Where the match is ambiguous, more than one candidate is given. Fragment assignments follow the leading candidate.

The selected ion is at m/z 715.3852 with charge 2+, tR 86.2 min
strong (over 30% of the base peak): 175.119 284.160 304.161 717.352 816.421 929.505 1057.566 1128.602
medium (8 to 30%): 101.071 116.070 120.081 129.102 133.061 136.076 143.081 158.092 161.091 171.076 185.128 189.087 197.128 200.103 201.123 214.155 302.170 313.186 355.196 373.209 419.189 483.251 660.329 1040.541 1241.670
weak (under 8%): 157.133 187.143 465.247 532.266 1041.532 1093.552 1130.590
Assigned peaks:
175.119 → y1+
304.161 → y2+
419.189 → y3+
532.266 → y4+
660.329 → y5+
717.352 → y6+
816.421 → y7+
929.505 → y8+
1057.566 → y9+
1128.602 → y10+
1241.670 → y11+
189.087 → b2+
302.170 → b3+
373.209 → b4+
158.092 → y1-NH3+
1040.541 → y9-NH3+
171.076 → b2-H2O+
284.160 → b3-H2O+
355.196 → b4-H2O+
483.251 → b5-H2O+
161.091 → a2+
157.133 → IA-CO internal
185.128 → IA internal
200.103 → AQ internal
313.186 → IAQ internal
101.071 → Q immonium
Possible sequences:
1. STIAQLVGQLDER, probability 99%
Monoisotopic mass: 1428.7573 Da | Error: -1.0 ppm | Share of listed intensity explained: 86% | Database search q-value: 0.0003 | Stretches of unproven order: S1-T2

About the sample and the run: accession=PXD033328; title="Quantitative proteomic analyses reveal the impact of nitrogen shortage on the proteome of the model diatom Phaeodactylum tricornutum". The specimen is from Phaeodactylum tricornutum. Experimental condition: strain: Pt1 CCMP2561; material: cells; time: 7 days. Digestion: trypsin. These are HCD spectra acquired on Q Exactive HF.